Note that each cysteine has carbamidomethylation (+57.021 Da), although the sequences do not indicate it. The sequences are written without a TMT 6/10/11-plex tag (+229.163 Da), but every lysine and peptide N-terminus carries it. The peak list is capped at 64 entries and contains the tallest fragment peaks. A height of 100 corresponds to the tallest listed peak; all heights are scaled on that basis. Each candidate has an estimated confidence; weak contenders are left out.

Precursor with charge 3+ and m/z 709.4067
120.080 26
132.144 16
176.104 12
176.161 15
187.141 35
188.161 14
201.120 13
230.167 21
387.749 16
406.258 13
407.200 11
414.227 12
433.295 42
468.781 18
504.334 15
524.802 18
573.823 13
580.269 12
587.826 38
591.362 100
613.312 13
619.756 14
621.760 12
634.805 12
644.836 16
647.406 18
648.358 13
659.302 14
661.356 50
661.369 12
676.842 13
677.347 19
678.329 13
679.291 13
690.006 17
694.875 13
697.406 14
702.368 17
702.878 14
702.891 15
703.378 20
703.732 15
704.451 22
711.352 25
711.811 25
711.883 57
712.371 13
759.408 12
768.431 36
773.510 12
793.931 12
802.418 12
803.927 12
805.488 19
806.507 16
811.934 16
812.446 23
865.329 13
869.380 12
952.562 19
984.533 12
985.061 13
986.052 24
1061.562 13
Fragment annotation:
m/z 433.295: y2+
m/z 504.334: y3+
m/z 591.362: y4+
m/z 704.451: y5+
m/z 805.488: y6+
m/z 952.562: y7+
m/z 587.826: b8++
m/z 661.356: b9++
m/z 711.883: b10++
m/z 768.431: b11++
m/z 811.934: b12++
m/z 702.878: b10-H2O++
m/z 703.378: b10-NH3++
m/z 759.408: b11-H2O++
m/z 703.732: parent-NH3+++
m/z 120.080: immonium F
m/z 230.167: tag ion
Rank 1: KADGSAGEFTLSAGK
Estimated confidence: probable
Formula: C85[13C]12H159N20[15N]3O29; Calculated monoisotopic mass: 2125.1988 Da; Error: -0.2 ppm; Cleavages seen: 6 of 14; Observed mass: 2125.198 Da; Stretches of unproven order: K1-E8, G14-K15

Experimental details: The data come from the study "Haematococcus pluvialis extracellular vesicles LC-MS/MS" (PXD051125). EVs isolated from culture medium; proteins extracted with an exosome protein kit, reduced with DTT, alkylated with iodoacetamide, trypsin digested, C18 desalted, TMT labelled, HPLC fractionated, LC-MS/MS, MaxQuant. Conditions of this sample: organism: Haematococcus pluvialis; material: extracellular vesicles from culture medium; treatment: high light (350 µmol/m2/s) and sodium acetate (45 mM) stress; extract: exosome protein extraction kit, tryptic peptides; method: TMT labelling, HPLC fractionation, LC-MS/MS. The digesting enzyme was trypsin.